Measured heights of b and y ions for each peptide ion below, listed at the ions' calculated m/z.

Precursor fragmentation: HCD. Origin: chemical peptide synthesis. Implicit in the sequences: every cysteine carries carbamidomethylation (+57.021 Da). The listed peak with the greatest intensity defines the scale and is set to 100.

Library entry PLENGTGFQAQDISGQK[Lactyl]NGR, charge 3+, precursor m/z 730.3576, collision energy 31
175.119	16	y1
211.144	67	b2
232.140	12	y2
273.653	1	y4²⁺
337.683	2	y5²⁺
340.187	12	b3
346.183	14	y3
366.193	3	y6²⁺
409.709	7	y7²⁺
454.230	8	b4
466.251	4	y8²⁺
511.251	3	b5
546.299	20	y4
587.794	1	y10²⁺
612.299	13	b6
623.313	1	y11²⁺
669.320	10	b7
674.358	9	y5
687.342	4	y12²⁺
731.379	100	y6
789.387	1	y14²⁺
816.389	11	b8
818.411	97	y7
868.422	1	y16²⁺
922.445	1	b17²⁺
944.447	17	b9
979.466	1	b18²⁺
1015.484	8	b10
1046.506	28	y19²⁺
1046.522	28	y9
1143.543	3	b11
1174.581	7	y10
1245.618	3	y11
1258.570	10	b12
1371.654	2	b13
1373.677	1	y12

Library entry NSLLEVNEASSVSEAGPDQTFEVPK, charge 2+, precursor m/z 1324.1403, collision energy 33
147.113	15	y1
202.082	26	b2
244.166	100	y2
315.166	96	b3
343.234	21	y3
428.250	35	b4
472.277	10	y4
557.293	34	b5
619.345	19	y5
656.361	14	b6
720.393	15	y6
848.451	23	y7
899.447	15	b8
1060.531	24	y9
1117.552	43	y10
1188.589	33	y11
1317.632	10	y12
1404.664	40	y13
1503.733	11	y14
1590.765	11	y15
1677.797	15	y16
1748.834	12	y17
1991.919	7	y19

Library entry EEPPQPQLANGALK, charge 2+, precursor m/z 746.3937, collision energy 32
147.113	13	y1
259.092	11	b2
260.197	17	y2
331.234	1	y3
356.145	3	b3
388.255	11	y4
456.269	5	y9²⁺
502.298	4	y5
520.298	1	y10²⁺
568.825	6	y11²⁺
573.336	4	y6
581.257	2	b5
617.351	100	y12²⁺
678.309	2	b6
686.420	5	y7
911.531	29	y9
919.452	1	b8
1039.589	3	y10
1136.642	9	y11
1233.695	2	y12

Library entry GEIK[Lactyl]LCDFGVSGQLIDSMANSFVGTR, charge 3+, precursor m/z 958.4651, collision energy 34
175.119	24	y1
187.071	10	b2
276.167	5	y2
300.155	16	b3
333.188	46	y3
432.257	19	y4
500.271	29	b4
579.325	19	y5
613.356	16	b5
666.357	22	y6
780.400	40	y7
851.437	61	y8
982.477	26	y9
1011.979	16	b18²⁺
1069.510	47	y10
1092.503	8	b9
1184.536	100	y11
1297.620	49	y12
1410.705	14	y13